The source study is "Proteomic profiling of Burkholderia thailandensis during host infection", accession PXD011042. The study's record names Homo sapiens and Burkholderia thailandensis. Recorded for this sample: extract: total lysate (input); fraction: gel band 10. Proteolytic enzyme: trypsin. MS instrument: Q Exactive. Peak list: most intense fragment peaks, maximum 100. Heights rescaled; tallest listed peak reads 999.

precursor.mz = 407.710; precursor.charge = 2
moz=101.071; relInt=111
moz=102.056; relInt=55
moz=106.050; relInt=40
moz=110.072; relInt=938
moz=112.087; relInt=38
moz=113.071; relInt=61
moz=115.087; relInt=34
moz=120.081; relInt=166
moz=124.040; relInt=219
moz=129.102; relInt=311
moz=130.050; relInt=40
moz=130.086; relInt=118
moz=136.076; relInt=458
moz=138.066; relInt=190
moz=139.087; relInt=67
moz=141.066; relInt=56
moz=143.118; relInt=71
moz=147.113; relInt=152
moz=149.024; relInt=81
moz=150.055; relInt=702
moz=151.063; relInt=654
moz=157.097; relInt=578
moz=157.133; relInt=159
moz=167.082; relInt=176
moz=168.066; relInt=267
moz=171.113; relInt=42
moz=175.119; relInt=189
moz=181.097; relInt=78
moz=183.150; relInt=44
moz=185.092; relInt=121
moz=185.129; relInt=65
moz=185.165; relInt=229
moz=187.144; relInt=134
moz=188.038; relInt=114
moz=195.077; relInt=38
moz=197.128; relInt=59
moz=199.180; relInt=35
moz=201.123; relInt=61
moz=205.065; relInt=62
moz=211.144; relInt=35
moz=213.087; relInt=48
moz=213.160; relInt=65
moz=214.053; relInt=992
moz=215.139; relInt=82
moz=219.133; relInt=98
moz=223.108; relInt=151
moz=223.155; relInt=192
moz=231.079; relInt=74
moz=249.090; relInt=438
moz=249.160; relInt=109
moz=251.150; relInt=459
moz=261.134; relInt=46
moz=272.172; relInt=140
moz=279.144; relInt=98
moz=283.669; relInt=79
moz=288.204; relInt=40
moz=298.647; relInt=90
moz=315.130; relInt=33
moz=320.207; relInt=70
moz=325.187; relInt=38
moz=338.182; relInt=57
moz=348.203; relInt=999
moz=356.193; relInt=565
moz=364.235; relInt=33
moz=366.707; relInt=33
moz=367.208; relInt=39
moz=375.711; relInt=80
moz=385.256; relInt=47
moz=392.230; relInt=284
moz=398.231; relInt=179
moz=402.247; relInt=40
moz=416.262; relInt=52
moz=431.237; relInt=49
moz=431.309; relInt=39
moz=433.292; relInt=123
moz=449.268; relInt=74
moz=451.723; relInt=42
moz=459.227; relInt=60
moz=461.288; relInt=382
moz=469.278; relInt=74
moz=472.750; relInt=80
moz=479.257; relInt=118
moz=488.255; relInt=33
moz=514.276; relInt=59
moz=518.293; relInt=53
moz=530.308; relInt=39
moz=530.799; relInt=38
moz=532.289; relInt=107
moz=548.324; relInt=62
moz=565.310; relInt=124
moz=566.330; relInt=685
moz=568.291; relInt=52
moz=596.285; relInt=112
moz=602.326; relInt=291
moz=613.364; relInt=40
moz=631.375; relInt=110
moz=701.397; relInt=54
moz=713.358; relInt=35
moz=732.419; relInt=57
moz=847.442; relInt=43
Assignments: 106.050 = y1 +S, 219.133 = y2 +I, 356.193 = y3 +H, 469.278 = y4 +L, 566.330 = y5 +P, 283.669 = y5^2+, 713.358 = y6 +M[Oxidation], 249.090 = b2 +TM[Oxidation], 459.227 = b4 +PL, 596.285 = b5 +H, 298.647 = b5^2+, 201.123 = y2-18, 338.182 = y3-18, 548.324 = y5-18, 185.092 = b2-64, 231.079 = b2-18, 532.289 = b5-64, 568.291 = a5, 375.711 = parent-64^2+, 348.203 = internal PLH, 364.235 = internal LHI, 461.288 = internal PLHI, 110.072 = imm. H
Proposed sequence: TM[Oxidation]PLHIS (high)
PTMs: oxidation on M2; Theoretical neutral mass: 813.4055 Da; Bond coverage: 6 of 6; Measured neutral mass: 813.405 Da